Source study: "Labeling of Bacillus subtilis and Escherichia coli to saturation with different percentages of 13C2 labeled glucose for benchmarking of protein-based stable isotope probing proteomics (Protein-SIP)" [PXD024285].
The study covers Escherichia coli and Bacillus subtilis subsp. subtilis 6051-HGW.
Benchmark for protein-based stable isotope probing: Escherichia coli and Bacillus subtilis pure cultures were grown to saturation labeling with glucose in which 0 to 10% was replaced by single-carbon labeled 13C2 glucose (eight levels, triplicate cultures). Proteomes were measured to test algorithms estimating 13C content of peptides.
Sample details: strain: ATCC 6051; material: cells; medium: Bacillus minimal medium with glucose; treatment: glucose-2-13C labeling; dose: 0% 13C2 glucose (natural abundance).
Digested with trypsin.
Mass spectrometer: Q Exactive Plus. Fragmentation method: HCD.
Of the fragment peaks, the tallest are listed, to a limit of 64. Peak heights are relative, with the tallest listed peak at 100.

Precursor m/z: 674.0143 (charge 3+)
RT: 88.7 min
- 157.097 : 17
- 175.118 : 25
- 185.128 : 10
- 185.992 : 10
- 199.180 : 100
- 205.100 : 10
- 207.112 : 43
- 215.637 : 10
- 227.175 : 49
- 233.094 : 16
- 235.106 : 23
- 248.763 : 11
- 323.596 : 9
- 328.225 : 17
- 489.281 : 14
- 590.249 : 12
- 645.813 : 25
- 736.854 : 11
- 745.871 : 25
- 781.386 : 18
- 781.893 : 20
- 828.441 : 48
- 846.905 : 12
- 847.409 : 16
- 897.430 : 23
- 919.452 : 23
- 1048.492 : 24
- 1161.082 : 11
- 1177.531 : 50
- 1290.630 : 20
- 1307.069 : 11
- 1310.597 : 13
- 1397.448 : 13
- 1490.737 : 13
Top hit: LLTMASLIEEEATEKADR
Conf.: confident
Monoisotopic mass: 2019.0194 Da; Share of listed intensity explained: 68%; Taxon: Bacillus subtilis; Measured neutral mass: 2019.021 Da
Fragment annotation: y1 (175.118), y4 (489.281), y8 (919.452), y9 (1048.492), y10 (1177.531), y11 (1290.630), y11^2 (645.813), y13 (1490.737), y13^2 (745.871), y14^2 (781.386), y15^2 (846.905), y16^2 (897.430), b2 (227.175), b3 (328.225), y13-H2O^2 (736.854), a2 (199.180), internal TM-CO (205.100), internal TM (233.094), y14^2+i (781.893), y15^2+i (847.409)